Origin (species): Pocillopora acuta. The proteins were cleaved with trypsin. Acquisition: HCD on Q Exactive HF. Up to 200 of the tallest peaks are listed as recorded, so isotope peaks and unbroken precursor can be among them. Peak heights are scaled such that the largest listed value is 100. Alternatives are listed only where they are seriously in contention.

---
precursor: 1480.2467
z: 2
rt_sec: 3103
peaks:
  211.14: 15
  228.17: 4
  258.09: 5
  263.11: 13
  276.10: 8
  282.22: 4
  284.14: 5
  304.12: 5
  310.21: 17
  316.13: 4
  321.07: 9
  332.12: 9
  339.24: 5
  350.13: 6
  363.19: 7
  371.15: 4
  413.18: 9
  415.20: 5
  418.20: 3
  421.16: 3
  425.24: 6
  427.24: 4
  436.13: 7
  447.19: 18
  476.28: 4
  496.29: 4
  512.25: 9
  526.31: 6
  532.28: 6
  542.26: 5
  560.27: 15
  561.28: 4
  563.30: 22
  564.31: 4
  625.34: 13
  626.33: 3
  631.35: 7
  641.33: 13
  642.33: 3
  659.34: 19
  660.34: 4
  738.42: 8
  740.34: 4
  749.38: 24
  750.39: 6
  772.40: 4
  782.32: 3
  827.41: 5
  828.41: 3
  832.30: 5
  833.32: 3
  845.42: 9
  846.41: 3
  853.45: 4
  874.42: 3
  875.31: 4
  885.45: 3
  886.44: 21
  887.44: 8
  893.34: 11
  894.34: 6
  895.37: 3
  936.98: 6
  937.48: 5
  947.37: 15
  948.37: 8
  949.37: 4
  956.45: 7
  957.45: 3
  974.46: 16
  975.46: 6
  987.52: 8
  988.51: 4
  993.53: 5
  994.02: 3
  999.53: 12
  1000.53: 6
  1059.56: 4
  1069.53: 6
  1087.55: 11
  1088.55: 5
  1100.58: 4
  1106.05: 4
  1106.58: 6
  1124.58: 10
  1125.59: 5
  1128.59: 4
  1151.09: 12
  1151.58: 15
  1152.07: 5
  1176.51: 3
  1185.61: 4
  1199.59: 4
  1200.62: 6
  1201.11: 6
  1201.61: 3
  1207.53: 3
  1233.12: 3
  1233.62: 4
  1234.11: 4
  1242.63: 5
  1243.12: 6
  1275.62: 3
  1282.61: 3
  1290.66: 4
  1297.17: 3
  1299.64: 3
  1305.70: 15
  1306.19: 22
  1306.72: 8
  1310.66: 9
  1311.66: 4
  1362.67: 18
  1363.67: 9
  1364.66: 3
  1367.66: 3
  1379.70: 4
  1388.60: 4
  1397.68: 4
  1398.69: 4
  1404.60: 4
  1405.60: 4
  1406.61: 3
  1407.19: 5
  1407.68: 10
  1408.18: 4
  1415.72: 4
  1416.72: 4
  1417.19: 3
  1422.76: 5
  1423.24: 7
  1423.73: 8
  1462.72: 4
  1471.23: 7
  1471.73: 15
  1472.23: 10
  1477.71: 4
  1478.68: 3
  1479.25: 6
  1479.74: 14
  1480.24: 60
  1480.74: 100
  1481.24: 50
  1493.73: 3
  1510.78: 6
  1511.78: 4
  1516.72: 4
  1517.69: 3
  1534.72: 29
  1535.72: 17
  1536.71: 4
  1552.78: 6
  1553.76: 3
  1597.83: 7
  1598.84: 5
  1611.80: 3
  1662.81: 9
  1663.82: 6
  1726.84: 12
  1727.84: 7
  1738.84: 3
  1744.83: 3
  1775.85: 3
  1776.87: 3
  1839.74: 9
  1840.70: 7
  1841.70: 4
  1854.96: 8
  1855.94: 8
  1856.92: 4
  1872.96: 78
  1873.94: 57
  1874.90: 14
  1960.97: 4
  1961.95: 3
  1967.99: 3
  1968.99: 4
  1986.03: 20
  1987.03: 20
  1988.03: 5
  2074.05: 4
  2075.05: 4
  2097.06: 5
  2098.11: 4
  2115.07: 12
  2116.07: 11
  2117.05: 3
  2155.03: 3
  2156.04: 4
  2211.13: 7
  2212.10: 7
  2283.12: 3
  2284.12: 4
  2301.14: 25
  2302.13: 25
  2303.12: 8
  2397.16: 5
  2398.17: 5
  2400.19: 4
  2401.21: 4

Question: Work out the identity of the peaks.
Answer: 211.14 int(PL), 310.21 int(PLV), 316.13 int(WE), 332.12 b3-H2O, 339.24 int(PLK), 350.13 b3, 363.19 y3, 415.20 int(VWE), 447.19 b4, 476.28 y4, 496.29 int(PLVW), 532.28 a5, 542.26 b5-H2O, 560.27 b5, 561.28 b5 13C, 563.30 y5, 564.31 y5 13C, 625.34 int(PLVWE), 626.33 int(PLVWE) 13C, 631.35 a6, 641.33 b6-H2O, 642.33 b6-H2O 13C, 659.34 b6, 660.34 b6 13C, 738.42 int(PLVWEL), 749.38 y6, 750.39 y6 13C, 827.41 b7-H2O, 828.41 b7-H2O 13C, 845.42 b7, 886.44 y7, 887.44 y7 13C, 936.98 y16^2, 937.48 y16^2 13C, 956.45 b8-H2O, 974.46 b8, 975.46 b8 13C, 993.53 y17^2, 999.53 y8, 1000.53 y8 13C, 1069.53 b9-H2O, 1087.55 b9, 1088.55 b9 13C, 1106.05 b19^2, 1151.09 y19^2, 1151.58 y19^2 13C, 1200.62 y20^2, 1242.63 b21^2, 1275.62 y10, 1297.17 y22-NH3^2, 1362.67 y11, 1363.67 y11 13C, 1398.69 b24-NH3^2, 1407.19 b24^2, 1471.23 parent-H2O^2, 1471.73 parent-NH3^2, 1472.23 parent-NH3^2 13C, 1477.71 y12, 1480.24 parent^2, 1480.74 parent^2 13C, 1481.24 parent^2 13C2, 1516.72 y13-H2O, 1517.69 y13-NH3, 1534.72 y13, 1535.72 y13 13C, 1536.71 y13 13C2, 1597.83 b14, 1598.84 b14 13C, 1662.81 y14, 1663.82 y14 13C, 1855.94 y16-NH3, 1872.96 y16, 1960.97 b17, 1968.99 y17-NH3, 1986.03 y17, 1987.03 y17 13C, 1988.03 y17 13C2, 2074.05 b18, 2075.05 b18 13C, 2097.06 y18-H2O, 2115.07 y18, 2116.07 y18 13C, 2211.13 b19, 2283.12 y19-H2O, 2284.12 y19-H2O 13C, 2301.14 y19, 2302.13 y19 13C

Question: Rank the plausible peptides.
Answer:
1) DSFPLVWELPLKGDSFELHWSITDK (0.99)

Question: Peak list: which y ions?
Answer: y3, y4, y5, y6, y7, y8, y10, y11, y12, y13, y14, y16, y17, y18, y19 and y20.